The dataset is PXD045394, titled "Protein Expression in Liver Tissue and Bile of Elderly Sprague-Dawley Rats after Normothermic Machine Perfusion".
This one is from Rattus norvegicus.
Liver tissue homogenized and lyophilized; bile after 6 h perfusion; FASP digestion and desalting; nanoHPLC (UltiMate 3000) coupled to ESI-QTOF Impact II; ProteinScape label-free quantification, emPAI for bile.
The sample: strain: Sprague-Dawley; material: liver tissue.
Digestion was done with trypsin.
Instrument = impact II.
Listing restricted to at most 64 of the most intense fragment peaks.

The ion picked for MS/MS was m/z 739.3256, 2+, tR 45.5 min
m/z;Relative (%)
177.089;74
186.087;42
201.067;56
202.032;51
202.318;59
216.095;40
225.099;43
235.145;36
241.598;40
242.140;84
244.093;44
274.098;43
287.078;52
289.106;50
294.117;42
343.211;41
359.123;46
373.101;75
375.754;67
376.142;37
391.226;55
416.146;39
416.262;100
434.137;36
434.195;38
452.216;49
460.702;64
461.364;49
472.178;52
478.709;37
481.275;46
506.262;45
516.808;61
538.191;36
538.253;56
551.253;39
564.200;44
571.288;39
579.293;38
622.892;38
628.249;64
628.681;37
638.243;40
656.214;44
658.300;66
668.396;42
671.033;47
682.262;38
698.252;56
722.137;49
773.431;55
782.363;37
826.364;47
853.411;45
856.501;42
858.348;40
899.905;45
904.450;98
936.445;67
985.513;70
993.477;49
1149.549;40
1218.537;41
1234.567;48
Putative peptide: NEDQSMGNWQIR (0.30); or anything else (0.70)
Observed mass: 1476.637 Da
Marked peaks: 416.26 = y3; 904.45 = y7; 1234.57 = y10; 359.12 = b3; 244.09 = b2; 216.10 = a2